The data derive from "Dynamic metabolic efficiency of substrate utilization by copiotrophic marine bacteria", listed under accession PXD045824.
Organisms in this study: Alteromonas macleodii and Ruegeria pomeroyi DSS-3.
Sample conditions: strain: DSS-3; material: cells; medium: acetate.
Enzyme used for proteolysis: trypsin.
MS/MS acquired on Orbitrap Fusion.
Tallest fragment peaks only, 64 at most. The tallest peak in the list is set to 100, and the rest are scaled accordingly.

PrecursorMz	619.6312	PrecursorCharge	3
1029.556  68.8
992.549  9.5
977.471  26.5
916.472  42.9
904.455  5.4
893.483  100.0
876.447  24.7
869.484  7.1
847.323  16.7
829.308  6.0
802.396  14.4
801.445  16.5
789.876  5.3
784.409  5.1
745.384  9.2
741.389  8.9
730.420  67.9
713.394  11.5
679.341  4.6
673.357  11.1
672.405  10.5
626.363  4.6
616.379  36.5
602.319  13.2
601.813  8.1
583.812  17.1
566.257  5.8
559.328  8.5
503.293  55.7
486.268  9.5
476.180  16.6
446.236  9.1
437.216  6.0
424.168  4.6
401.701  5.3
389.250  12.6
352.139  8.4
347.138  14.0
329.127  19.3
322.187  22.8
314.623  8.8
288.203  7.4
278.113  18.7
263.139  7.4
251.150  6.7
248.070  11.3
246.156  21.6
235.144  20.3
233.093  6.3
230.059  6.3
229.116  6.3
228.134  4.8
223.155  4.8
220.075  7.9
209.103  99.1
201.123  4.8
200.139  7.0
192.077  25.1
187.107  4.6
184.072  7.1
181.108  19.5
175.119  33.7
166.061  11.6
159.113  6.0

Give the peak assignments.
893.483 y7, 730.420 y6, 503.293 y4, 616.379 y5, 175.119 y1, 235.144 internal-VY-CO, 329.127 b3-H2O, 278.113 internal-YN, 847.323 b9-H2O, 476.180 b4, 347.138 b3, 389.250 y3, 713.394 y6-NH3, 248.070 b2, 486.268 y4-NH3, 992.549 y8, 220.075 a2, 288.203 y2, 263.139 internal-VY, 200.139 internal-NI-CO, 229.116 internal-VE, 230.059 b2-H2O, 159.113 internal-SV-CO, 228.134 internal-NI, 201.123 internal-VE-CO, 187.107 internal-SV

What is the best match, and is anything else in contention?
C[+57.0215]SVESTGGSVYNINTIR - secure